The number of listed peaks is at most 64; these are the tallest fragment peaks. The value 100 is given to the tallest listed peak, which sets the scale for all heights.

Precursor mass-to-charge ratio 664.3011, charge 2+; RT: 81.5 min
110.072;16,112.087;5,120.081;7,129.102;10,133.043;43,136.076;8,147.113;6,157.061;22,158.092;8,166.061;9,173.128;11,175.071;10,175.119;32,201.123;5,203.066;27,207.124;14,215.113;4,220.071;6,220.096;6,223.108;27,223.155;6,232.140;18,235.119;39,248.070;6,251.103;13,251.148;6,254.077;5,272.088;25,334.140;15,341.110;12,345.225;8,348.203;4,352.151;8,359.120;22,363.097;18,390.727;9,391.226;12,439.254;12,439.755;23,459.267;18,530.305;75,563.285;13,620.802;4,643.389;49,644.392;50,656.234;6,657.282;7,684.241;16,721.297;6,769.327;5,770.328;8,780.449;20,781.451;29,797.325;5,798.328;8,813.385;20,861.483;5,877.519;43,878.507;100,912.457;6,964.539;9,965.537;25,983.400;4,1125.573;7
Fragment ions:
* 110.072 = imm(H)
* 112.087 = imm(R-NH3)
* 133.043 = imm(C(cam))
* 158.092 = y1-NH3
* 175.071 = a2
* 175.119 = y1
* 203.066 = b2
* 215.113 = y2-NH3
* 232.140 = y2
* 345.225 = y3
* 348.203 = internal PHI
* 363.097 = b3
* 390.727 = y7++
* 391.226 = y7++ isotope
* 439.254 = y8++
* 439.755 = y8++ isotope
* 459.267 = y4
* 530.305 = y5
* 643.389 = y6
* 644.392 = y6 isotope
* 684.241 = b6
* 769.327 = a7
* 770.328 = a7 isotope
* 780.449 = y7
* 781.451 = y7 isotope
* 797.325 = b7
* 798.328 = b7 isotope
* 964.539 = y9
* 965.537 = y9 isotope
Possible sequences: {"SDC(cam)SPHIANIGR as its M+1 isotope": "90%"}
Mods: carbamidomethylation on C3; Monoisotopic mass: 1325.6146 Da; Explained intensity: 53%; Cleavages seen: 10 of 11; From protein: F-actin-capping protein subunit beta (CAPZB, P47756); Location: 204-215; Organism: Homo sapiens; Observed mass: 1326.588 Da (M+1 peak); Residues the ladder does not order: S1-D2

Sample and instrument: Organism of origin: Homo sapiens. Recorded for this sample: material: cell line; strain: OVKATE. Fragmented by HCD.